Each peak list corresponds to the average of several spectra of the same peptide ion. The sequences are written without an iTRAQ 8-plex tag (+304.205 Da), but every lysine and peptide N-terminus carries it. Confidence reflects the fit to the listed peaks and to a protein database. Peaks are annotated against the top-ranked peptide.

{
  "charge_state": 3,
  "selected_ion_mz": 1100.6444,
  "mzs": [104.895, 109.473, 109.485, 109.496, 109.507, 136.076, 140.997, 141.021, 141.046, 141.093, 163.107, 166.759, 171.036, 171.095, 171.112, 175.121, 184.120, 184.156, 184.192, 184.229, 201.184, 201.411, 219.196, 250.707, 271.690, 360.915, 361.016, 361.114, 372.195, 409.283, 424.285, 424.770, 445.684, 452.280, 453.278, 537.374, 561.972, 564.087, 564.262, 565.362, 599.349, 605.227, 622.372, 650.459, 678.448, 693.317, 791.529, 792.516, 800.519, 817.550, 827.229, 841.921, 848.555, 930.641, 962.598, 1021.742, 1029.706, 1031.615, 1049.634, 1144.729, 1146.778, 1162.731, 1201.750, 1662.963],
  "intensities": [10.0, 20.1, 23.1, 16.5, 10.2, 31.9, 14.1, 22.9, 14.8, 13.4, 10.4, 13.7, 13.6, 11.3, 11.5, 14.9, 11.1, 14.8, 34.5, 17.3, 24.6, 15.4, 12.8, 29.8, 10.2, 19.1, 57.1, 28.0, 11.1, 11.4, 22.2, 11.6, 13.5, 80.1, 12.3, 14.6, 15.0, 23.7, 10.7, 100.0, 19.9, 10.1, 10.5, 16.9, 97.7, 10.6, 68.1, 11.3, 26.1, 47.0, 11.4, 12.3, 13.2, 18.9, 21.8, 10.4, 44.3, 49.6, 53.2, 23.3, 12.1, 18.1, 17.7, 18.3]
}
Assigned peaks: 175.12 = y1, 817.55 = y4, 409.28 = y4 2+, 930.64 = y5, 1029.71 = y6, 1144.73 = y7, 1201.75 = y8, 452.28 = b1, 565.36 = b2, 678.45 = b3, 791.53 = b4, 848.56 = b5, 962.60 = b7, 1049.63 = b8, 1162.73 = b9, 800.52 = y4-NH3, 1031.62 = b8-H2O, 424.29 = a1, 537.37 = a2, 650.46 = a3, 171.11 = internal LG, 136.08 = imm Y, 453.28 = b1 13C
Sequence: FLILGGGSLLTYVSANSTGDVLPIKR (near certain, 99%)
Protein: Photosystem I reaction center subunit VI-2, chloroplastic (PSAH2, Q9SUI6)
Position in protein: 106-131
Organism: Arabidopsis thaliana

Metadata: Organism: Arabidopsis thaliana. The fragmentation method was HCD.